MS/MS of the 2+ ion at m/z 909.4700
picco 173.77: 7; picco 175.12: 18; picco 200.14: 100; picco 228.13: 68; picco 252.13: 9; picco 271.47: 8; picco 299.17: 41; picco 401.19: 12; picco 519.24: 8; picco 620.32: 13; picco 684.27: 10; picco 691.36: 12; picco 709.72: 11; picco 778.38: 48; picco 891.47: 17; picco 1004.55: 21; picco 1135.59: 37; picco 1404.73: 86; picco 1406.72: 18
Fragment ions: 175.12 y1, 200.14 a2, 228.13 b2, 299.17 b3, 401.19 internal PTAM, 620.32 y5, 691.36 y6, 778.38 y7, 891.47 y8, 1004.55 y9, 1135.59 y10, 1404.73 y13
Hits: {"NIAN[Deamidated]PTAMLLSASNMLR": "85%", "NIANPTAMLLSASNMLR via the M+1 peak": "15%"}
Either deamidation, or the instrument picked a heavier isotope.
Molecular formula: C76H132N22O25S2 | Calculated monoisotopic mass: 1816.9175 Da | Bond coverage: 10 of 16 | From protein: Isocitrate dehydrogenase [NAD] subunit beta, mitochondrial (IDH3B, O43837) | Protein positions: 318-334 | Observed mass: 1816.925 Da | Order not shown by the fragments: N1-I2, P5-A7, S13-L16

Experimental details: Sample source (organism): Homo sapiens. Sample details: material: cultured cells; fraction: HILIC fraction 10. Protease for the digest: trypsin. The method of fragmentation was HCD.